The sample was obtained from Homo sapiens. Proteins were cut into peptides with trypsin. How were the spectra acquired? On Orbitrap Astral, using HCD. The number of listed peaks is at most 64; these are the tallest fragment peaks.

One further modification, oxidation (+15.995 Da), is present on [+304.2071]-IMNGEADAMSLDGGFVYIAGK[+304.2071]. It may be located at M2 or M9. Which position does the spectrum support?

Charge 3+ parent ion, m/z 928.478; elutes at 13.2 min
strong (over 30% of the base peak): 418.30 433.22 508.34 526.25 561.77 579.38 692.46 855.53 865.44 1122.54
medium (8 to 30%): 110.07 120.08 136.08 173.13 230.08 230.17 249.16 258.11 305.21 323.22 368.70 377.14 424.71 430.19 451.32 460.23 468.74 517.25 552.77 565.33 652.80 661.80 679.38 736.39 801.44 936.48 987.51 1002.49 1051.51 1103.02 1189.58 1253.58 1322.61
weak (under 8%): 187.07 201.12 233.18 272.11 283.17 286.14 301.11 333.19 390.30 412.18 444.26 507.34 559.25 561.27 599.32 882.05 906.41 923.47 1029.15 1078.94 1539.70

ion(s): b5 at 865.44, b7 at 1051.51 and b8 at 1122.54 | fits: M2 | does not fit: M9. Site = M2; peptide = [+304.2071]-IM[+15.9949]NGEADAMSLDGGFVYIAGK[+304.2071].

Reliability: 0.99
Identified fragments: 120.08: imm F; 136.08: imm Y; 173.13: SL-28 internal; 187.07: GE internal; 201.12: SL internal; 230.08: DGG internal; 258.11: GEA internal; 286.14: LDG internal; 301.11: NGE internal; 305.21: intact tag; 377.14: DGGF internal; 390.30: a1; 418.30: b1; 451.32: y1; 508.34: y2; 565.33: b2; 579.38: y3; 679.38: b3; 692.46: y4; 736.39: b4; 801.44: b5-64; 855.53: y5; 865.44: b5; 936.48: b6; 1051.51: b7; 1122.54: b8; 1189.58: b9-64; 1253.58: b9; 1322.61: b10-18